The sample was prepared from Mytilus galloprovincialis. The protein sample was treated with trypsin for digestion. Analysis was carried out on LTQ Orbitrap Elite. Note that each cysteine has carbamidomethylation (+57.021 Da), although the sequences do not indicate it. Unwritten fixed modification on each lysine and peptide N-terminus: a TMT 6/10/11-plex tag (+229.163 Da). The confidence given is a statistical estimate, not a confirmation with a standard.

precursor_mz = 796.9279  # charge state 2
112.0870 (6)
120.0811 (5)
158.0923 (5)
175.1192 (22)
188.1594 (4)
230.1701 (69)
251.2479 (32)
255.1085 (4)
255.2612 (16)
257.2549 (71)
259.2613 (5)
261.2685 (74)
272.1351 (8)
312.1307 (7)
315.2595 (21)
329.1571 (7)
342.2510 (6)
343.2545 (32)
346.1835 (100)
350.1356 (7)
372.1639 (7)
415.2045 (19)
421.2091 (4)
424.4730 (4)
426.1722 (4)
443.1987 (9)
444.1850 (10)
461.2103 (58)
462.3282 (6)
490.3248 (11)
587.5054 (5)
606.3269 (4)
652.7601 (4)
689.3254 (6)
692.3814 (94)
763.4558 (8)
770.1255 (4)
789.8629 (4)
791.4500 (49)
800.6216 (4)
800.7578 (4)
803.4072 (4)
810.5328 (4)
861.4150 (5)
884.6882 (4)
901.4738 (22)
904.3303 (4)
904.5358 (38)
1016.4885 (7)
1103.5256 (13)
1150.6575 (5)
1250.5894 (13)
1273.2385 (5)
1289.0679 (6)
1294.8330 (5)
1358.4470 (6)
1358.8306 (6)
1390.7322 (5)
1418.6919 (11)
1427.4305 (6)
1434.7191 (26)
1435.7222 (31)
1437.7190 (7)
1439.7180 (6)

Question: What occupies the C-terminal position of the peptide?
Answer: The residue is arginine (R).

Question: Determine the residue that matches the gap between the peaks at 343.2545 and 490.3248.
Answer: The spacing comes out at 147.0703. That corresponds to phenylalanine (F), residue mass 147.0684.

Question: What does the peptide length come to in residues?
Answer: It contains 12 residues.

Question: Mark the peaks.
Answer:
175.1192: y1 +R
346.1835: y3 +GN
461.2103: y4 +N[+0.9840]
689.3254: y6 +ID
901.4738: y8 +VL
1103.5256: y10 +SD
343.2545: b1 +L
490.3248: b2 +F
692.3814: b4 +SD
791.4500: b5 +V
904.5358: b6 +L
158.0923: y1-NH3
272.1351: y2-NH3
329.1571: y3-NH3
443.1987: y4-H2O
444.1850: y4-NH3
315.2595: a1
462.3282: a2
763.4558: a5
350.1356: FSD internal
112.0870: immonium R-NH3
120.0811: immonium F
230.1701: whole tag

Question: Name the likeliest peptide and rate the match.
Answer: LFSDVLIDN[+0.9840]GNR
Posterior probability: 99%
Other contenders: nothing close

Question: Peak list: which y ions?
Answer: y1, y3, y4, y6, y8 and y10.

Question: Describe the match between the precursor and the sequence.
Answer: Expected m/z 796.9277; deviation +0.2 ppm.

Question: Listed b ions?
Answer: b1, b2, b4, b5 and b6.